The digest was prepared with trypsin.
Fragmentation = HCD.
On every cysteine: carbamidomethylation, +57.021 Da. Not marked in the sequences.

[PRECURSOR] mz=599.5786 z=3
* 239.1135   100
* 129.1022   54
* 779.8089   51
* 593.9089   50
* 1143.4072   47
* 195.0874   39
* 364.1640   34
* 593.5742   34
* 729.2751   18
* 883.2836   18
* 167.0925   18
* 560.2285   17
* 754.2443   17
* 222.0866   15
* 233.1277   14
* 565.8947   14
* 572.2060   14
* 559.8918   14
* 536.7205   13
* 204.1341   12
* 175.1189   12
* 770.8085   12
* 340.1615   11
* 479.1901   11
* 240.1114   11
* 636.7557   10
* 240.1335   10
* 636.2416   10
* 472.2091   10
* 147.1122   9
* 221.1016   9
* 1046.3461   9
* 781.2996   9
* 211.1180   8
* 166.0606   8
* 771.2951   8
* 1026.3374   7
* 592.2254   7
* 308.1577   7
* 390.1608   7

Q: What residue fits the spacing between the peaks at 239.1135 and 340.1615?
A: Measured gap 101.0480 versus residue mass 101.0477: a match to threonine (T).

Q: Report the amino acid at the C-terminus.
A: Lysine, symbol K.

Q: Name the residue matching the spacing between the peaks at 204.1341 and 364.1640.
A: The gap amounts to 160.0299; the matching residue is cysteine (C) with carbamidomethylation at residue mass 160.0306.

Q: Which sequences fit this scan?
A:
#1 THTGEKPYECDDCGK (confidence 0.85)
#2 another sequence or form (confidence 0.15)

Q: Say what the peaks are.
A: y1-H2O 129.10, y1 147.11, y2 204.13, a2 211.12, b2-H2O 221.10, b2 239.11, b3 340.16, y3 364.16, y4 479.19, y14+++ 565.89, y9++ 572.21, p-H2O+++ 593.57, p-NH3+++ 593.91, y12++ 729.28, y6 754.24, y13-H2O++ 770.81, y13-NH3++ 771.30, y13++ 779.81, y7 883.28, y8 1046.35, y9 1143.41